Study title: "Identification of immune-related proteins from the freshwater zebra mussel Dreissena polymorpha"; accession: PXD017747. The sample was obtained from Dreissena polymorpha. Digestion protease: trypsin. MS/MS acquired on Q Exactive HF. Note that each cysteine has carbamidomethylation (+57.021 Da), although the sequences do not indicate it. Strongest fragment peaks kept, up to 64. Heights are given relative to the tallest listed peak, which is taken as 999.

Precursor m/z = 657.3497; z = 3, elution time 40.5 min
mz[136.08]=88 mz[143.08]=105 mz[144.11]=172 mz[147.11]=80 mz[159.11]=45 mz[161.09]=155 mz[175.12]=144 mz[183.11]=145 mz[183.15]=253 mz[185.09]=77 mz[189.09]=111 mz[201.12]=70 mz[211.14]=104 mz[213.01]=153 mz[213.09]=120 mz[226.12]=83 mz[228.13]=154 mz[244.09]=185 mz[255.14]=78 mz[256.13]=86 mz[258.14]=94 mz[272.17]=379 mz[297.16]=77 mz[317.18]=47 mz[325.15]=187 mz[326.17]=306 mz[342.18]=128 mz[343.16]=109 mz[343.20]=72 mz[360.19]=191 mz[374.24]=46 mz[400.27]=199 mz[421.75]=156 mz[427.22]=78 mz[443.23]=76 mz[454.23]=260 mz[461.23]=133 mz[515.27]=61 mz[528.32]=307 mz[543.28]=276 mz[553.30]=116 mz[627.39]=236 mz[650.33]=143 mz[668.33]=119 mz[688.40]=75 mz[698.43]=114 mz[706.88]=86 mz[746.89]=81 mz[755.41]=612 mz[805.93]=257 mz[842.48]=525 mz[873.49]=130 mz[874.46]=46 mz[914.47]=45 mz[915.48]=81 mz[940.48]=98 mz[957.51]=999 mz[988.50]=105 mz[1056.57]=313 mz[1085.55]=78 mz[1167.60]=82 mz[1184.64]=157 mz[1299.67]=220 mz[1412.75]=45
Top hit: TSK(carb)TPLDQVDSGAVQKPR
Probability: 90%
Formula: C82H140N26O30
From protein: Chromo domain-containing protein (DPMN_174104, A0A9D4IIA1)
Measured neutral mass: 1969.027 Da
Residues whose order the peaks leave open: T1-S2, S11-G12
Assigned peaks: 175.12 is y_1; 272.17 is y_2; 400.27 is y_3; 528.32 is y_4; 627.39 is y_5; 698.43 is y_6; 842.48 is y_8; 421.75 is y_8++; 957.51 is y_9; 1056.57 is y_10; 1184.64 is y_11; 1299.67 is y_12; 650.33 is y_12++; 1412.75 is y_13; 706.88 is y_13++; 755.41 is y_14++; 805.93 is y_15++; 189.09 is b_2; 360.19 is b_3; 461.23 is b_4; 255.14 is y_2-NH3; 940.48 is y_9-NH3; 1167.60 is y_11-NH3; 746.89 is y_14-NH3++; 342.18 is b_3-H2O; 343.16 is b_3-NH3; 443.23 is b_4-H2O; 161.09 is a_2; 183.15 is PL-CO internal; 211.14 is PL internal; 228.13 is QV internal; 244.09 is DQ internal; 326.17 is PLD internal; 427.22 is TPLD internal; 454.23 is PLDQ internal; 553.30 is PLDQV internal; 668.33 is PLDQVD internal